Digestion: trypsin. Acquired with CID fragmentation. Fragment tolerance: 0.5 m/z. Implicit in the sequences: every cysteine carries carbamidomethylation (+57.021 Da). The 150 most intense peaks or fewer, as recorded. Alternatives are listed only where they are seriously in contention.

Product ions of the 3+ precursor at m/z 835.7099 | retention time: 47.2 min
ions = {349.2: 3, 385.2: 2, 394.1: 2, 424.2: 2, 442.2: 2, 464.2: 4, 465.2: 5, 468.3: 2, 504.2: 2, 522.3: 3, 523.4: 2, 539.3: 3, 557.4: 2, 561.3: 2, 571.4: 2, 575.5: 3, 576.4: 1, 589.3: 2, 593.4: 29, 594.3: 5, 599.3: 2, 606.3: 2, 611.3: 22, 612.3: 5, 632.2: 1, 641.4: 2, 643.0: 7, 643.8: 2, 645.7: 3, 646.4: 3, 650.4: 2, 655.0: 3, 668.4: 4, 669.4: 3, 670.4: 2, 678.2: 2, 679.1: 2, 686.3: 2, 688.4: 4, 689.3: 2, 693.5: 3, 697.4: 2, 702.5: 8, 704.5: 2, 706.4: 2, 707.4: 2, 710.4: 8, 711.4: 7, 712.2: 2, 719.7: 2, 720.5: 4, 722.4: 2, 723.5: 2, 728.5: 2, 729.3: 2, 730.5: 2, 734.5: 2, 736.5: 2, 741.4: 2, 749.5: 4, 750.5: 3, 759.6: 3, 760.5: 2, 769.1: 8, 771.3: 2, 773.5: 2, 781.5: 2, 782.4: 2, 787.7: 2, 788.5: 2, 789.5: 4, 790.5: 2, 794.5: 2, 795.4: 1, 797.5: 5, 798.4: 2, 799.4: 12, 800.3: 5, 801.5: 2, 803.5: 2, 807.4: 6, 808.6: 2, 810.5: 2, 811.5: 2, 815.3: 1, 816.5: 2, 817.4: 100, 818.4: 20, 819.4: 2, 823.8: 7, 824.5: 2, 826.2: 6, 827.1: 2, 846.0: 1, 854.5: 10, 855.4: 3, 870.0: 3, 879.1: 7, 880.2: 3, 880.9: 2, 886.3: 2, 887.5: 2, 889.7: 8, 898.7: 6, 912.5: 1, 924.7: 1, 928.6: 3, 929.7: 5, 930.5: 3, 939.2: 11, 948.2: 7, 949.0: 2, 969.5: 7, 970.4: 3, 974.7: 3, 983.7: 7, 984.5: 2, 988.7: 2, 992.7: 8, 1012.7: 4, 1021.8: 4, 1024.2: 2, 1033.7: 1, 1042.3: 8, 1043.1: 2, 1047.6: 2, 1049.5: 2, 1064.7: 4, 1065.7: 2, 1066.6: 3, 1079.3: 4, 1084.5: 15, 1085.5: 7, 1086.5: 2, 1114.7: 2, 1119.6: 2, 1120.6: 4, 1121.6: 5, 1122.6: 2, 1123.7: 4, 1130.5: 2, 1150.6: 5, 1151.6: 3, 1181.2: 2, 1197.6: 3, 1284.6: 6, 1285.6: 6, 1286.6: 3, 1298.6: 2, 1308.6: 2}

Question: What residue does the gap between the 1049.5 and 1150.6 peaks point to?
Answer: The difference is 101.1, which corresponds to threonine (T), residue mass 101.0.

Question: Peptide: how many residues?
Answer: The peptide is 23 residues long.

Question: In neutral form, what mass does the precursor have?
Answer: In daltons, 2504.108, from (m/z − 1.00728) × 3.

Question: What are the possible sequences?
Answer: SGDYVQVHYTGTLDDGSVFDSSR
Estimated confidence: near certain

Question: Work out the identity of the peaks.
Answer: 349.2 [y3] | 464.2 [y4] | 504.2 [b5-18] | 522.3 [b5] | 593.4 [y5-18] | 611.3 [y5] | 612.3 [y5+i] | 702.5 [b13-18(2+)] | 710.4 [y6] | 769.1 [b14(2+)] | 797.5 [y7] | 798.4 [y7+i] | 817.4 [b15-18(2+)] | 854.5 [y8] | 855.4 [y8+i] | 889.7 [b17-18(2+)] | 939.2 [b18-18(2+)] | 969.5 [y9] | 970.4 [y9+i] | 1049.5 [b9] | 1084.5 [y10] | 1085.5 [y10+i] | 1150.6 [b10] | 1151.6 [b10+i] | 1197.6 [y11] | 1308.6 [b12]

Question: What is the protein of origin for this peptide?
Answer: peptidylprolyl isomerase (CHLRE_01g012150v5, A0A2K3E5I4), residues 35 to 57.

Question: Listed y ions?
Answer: y3, y4, y5, y6, y7, y8, y9, y10 and y11.

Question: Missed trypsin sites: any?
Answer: Missed cleavages: none.